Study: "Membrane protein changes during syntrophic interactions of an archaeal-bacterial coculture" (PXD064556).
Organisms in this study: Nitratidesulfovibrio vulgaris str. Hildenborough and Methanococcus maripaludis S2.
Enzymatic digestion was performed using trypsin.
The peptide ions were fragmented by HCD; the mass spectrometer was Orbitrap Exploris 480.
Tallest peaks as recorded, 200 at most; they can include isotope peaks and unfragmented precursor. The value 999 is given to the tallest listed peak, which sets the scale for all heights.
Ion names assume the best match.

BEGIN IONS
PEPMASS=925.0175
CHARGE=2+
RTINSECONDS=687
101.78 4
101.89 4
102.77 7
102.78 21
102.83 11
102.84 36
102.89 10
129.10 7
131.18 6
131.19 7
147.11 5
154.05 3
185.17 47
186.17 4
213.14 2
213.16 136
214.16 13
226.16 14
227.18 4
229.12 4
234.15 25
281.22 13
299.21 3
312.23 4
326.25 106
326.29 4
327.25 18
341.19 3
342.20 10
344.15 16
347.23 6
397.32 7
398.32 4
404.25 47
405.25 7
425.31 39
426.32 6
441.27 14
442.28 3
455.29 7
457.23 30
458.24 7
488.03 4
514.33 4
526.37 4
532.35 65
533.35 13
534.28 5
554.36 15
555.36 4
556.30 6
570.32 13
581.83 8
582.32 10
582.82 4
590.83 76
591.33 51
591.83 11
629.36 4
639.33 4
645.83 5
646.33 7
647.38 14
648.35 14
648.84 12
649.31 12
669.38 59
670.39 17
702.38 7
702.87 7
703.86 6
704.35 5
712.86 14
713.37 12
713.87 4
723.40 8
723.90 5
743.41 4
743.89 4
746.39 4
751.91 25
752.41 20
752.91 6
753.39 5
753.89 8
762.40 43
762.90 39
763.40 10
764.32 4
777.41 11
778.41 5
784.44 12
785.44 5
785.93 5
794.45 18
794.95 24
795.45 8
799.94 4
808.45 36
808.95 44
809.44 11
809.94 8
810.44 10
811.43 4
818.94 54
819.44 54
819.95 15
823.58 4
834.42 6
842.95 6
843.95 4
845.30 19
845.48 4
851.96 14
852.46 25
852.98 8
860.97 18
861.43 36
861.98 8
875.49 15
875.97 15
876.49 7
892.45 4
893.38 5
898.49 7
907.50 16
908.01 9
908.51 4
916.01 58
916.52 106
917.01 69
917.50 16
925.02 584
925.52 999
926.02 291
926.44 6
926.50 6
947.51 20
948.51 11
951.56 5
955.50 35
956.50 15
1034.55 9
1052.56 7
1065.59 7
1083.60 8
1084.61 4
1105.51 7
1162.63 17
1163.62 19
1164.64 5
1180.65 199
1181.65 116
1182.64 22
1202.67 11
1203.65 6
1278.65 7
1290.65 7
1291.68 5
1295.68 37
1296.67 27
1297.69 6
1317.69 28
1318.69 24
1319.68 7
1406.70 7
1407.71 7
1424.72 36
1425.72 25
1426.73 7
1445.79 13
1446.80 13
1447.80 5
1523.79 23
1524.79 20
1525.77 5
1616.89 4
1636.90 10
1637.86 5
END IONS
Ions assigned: y1-H2O (129.10); y1 (147.11); a2 (185.17); a2+i (186.17); b2 (213.16); b2+i (214.16); internal-PK (226.16); internal-LI (227.18); internal-VE (229.12); y2 (234.15); internal-KGI (299.21); b3 (326.25); b3+i (327.25); internal-DPK (341.19); internal-IVE (342.20); internal-VED (344.15); y3 (347.23); a4 (397.32); y4 (404.25); y4+i (405.25); b4 (425.31); b4+i (426.32); internal-LIVE (455.29); internal-IVED (457.23); internal-IVED+i (458.24); y5-H2O (514.33); y5 (532.35); y5+i (533.35); b5 (554.36); b5+i (555.36); y11-H2O^2 (581.83); y11-NH3^2 (582.32); y11-NH3^2+i (582.82); y11^2 (590.83); y11^2+i (591.33); y11^2+2i (591.83); y6-H2O (629.36); y12-H2O^2 (639.33); y6 (647.38); internal-PKGNHD (649.31); b6 (669.38); b6+i (670.39); y13-H2O^2 (703.86); y13-NH3^2 (704.35); y13^2 (712.86); y13^2+i (713.37); y13^2+2i (713.87); b13^2 (723.40); b13^2+i (723.90); b14^2 (751.91); b14^2+i (752.41); y14-H2O^2 (753.39); y14-NH3^2 (753.89); y14^2 (762.40); y14^2+i (762.90); y14^2+2i (763.40); y7 (784.44); y7+i (785.44); b15-NH3^2 (799.94); b15^2 (808.45); b15^2+i (808.95); y15^2 (818.94); y15^2+i (819.44); y15^2+2i (819.95); b16-H2O^2 (842.95); b16^2 (851.96); b16^2+i (852.46); y16^2 (875.49); parent-H2O^2 (916.01); parent-H2O^2+i (916.52); parent-H2O^2+2i (917.01); parent^2 (925.02); parent^2+i (925.52); parent^2+2i (926.02); b9 (951.56); y9 (955.50); y9+i (956.50); b10 (1065.59); y10 (1083.60); y10+i (1084.61); y11-H2O (1162.63); y11-NH3 (1163.62); y11 (1180.65); y11+i (1181.65); b11 (1202.67); y12-NH3 (1278.65); y12 (1295.68); y12+i (1296.67); b12 (1317.69); b12+i (1318.69); b12+2i (1319.68); y13-H2O (1406.70); y13-H2O+i (1407.71); y13 (1424.72); y13+i (1425.72); y13+2i (1426.73); b13 (1445.79); b13+i (1446.80); b13+2i (1447.80); y14 (1523.79); y14+i (1524.79)
Proposed sequence: VLIVEDPKGNHDKGISK (confidence 99%)
Modifications: none
Elemental formula: C81H137N23O26
Calculated monoisotopic mass: 1848.0105 Da
Precursor error: +5.4 ppm
Intensity explained: 86%
Cleavages seen: 16 of 16
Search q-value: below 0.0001
Protein match: Uncharacterized protein (MMP1498, Q6LX54)
Protein positions: 130-146
Taxon: Methanococcus maripaludis